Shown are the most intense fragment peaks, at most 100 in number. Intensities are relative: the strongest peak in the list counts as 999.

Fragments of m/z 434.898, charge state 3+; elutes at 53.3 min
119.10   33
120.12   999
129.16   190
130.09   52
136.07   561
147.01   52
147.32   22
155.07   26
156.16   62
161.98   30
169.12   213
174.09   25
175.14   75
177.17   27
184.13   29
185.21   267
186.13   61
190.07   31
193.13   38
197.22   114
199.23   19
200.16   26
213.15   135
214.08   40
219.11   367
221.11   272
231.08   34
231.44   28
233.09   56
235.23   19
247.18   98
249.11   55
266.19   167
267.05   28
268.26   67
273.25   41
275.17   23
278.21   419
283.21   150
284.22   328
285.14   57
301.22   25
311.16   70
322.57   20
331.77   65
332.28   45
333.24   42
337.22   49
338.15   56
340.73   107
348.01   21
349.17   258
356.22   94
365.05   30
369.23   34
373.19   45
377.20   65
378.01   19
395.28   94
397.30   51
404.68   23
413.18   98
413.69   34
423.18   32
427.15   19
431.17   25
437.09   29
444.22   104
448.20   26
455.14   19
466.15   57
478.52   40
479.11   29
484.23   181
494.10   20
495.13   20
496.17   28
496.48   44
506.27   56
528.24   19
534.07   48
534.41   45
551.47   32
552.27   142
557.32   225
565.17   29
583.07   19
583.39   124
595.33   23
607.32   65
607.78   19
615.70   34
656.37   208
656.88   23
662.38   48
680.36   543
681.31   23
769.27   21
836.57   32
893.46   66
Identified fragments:
120.12  imm F
129.16  y(1)-H2O
136.07  imm Y
219.11  a(2)
247.18  b(2)
266.19  y(2)-H2O
284.22  y(2)
340.73  y(6) 2+
395.28  y(3)-H2O
413.18  y(3)
484.23  y(4)
506.27  b(5)-H2O
583.39  y(5)
680.36  y(6)
681.31  y(6) M+1
836.57  y(8)
893.46  y(9)
Proposed sequence: VFYGGVPVAEHK (99%)
Elemental formula: C62H91N15O16 | Calculated monoisotopic mass: 1301.6768 Da | Matched intensity: 44% | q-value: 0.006 | Source protein: RNA helicase (AB1Y20_005435, A0AB34J456) | Location: 142-153 | Protein's organism: Prymnesium parvum | Observed mass: 1301.672 Da | Residues the ladder does not order: V1-F2, G5-V6, H11-K12

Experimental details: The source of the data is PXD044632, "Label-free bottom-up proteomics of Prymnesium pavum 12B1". In terms of species, the sample is from Prymnesium parvum. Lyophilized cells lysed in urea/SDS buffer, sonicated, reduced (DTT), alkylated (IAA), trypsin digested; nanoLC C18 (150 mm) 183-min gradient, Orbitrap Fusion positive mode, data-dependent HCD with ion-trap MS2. The peptides result from digestion with trypsin. Fragmentation by HCD; spectra measured on Orbitrap Fusion. Low-resolution MS/MS; allow 0.5 m/z on fragment masses.